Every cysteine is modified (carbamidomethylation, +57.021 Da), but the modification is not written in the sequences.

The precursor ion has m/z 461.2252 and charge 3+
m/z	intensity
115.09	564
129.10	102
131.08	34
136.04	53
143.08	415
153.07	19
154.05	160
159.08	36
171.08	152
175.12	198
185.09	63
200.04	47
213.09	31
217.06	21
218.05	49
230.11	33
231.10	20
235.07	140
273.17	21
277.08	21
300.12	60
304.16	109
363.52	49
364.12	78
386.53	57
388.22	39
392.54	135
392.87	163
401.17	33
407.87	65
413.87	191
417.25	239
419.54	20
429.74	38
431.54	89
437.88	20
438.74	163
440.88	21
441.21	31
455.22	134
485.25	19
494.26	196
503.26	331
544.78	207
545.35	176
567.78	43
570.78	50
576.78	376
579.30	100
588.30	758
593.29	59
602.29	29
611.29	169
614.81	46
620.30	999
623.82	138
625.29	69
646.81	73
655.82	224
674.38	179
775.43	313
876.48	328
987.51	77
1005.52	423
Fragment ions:
175.12  y1
304.16  y2
417.25  y3
273.17  y4^2+
674.38  y5
775.43  y6
388.22  y6^2+
876.48  y7
438.74  y7^2+
1005.52  y8
503.26  y8^2+
576.78  y9^2+
620.30  y10^2+
413.87  y10^3+
655.82  y11^2+
143.08  b2
230.11  b3
429.74  y7-18^2+
987.51  y8-18
494.26  y8-18^2+
544.78  y9-64^2+
567.78  y9-18^2+
588.30  y10-64^2+
611.29  y10-18^2+
623.82  y11-64^2+
646.81  y11-18^2+
115.09  a2
455.22  prec-18^3+
131.08  int. AS-28
159.08  int. AS
213.09  int. ET-18
217.06  int. SM[+15.9949]-18
231.10  int. ET
235.07  int. SM[+15.9949]
277.08  int. M[+15.9949]E
364.12  int. SM[+15.9949]E
Assignment: AASM[+15.9949]ETTEKLER [confident]
PTMs: oxidation on M4 | Formula: C55H96N16O23S | Theoretical neutral mass: 1380.6555 Da | Source protein: Testis-expressed protein 13A (TEX13A, Q9BXU3) | Taxon: Homo sapiens | Observed mass: 1380.654 Da | Residues whose order the peaks leave open: none

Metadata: Sample: Homo sapiens. Proteins were subjected to digestion with trypsin. Fragmented using HCD.